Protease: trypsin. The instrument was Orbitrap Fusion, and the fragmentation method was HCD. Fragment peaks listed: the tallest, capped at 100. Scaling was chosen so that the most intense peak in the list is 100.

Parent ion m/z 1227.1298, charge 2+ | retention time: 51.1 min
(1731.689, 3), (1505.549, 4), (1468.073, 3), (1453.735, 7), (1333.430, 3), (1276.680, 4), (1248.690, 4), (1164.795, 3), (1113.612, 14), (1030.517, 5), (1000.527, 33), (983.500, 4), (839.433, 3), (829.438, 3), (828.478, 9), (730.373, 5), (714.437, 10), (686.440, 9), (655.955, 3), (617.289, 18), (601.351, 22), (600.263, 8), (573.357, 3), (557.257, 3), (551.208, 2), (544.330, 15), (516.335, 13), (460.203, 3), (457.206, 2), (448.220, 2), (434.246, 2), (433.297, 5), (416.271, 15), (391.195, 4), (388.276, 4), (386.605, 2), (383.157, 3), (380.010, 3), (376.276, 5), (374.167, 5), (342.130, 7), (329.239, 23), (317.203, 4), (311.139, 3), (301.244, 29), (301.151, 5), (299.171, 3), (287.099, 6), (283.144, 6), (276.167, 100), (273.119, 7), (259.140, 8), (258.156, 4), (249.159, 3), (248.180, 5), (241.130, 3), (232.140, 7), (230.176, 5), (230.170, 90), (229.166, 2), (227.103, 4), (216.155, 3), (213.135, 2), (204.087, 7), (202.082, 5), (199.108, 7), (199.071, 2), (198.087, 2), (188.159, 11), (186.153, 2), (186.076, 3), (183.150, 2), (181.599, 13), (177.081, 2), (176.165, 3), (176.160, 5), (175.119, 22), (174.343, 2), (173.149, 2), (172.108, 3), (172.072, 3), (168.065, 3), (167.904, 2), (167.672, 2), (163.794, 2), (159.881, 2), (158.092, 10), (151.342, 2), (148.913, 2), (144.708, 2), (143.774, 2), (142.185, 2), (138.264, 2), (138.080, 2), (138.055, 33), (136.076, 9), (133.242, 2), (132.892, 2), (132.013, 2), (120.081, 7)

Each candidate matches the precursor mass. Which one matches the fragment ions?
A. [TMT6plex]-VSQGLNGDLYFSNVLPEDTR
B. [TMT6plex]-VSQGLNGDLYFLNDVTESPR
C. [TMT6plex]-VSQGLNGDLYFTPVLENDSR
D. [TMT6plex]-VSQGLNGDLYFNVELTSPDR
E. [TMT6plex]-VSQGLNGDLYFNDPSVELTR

(A)
Matched b and y ions stand at 17 for A, 12 for B, 12 for C, 12 for D and 13 for E.

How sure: 99%
Assigned peaks: 120.08 imm(F), 136.08 imm(Y), 158.09 y1-NH3, 172.07 NG internal, 175.12 y1, 199.11 PE-CO internal, 202.08 SN internal, 227.10 PE internal, 230.17 whole tag, 258.16 y2-H2O, 259.14 y2-NH3, 273.12 SQG internal, 276.17 y2, 283.14 YF-CO internal, 287.10 NGD internal, 299.17 QGL internal, 301.15 SNV internal, 301.24 a1, 311.14 YF internal, 329.24 b1, 342.13 PED internal, 374.17 y3-NH3, 388.28 a2, 391.20 y3, 416.27 b2, 448.22 FSNV internal, 516.34 a3, 544.33 b3, 573.36 a4, 600.26 y5-NH3, 601.35 b4, 617.29 y5, 686.44 a5, 714.44 b5, 730.37 y6, 828.48 b6, 829.44 y7, 983.50 b8-NH3, 1000.53 b8, 1030.52 y9, 1113.61 b9, 1276.68 b10, 1453.74 y12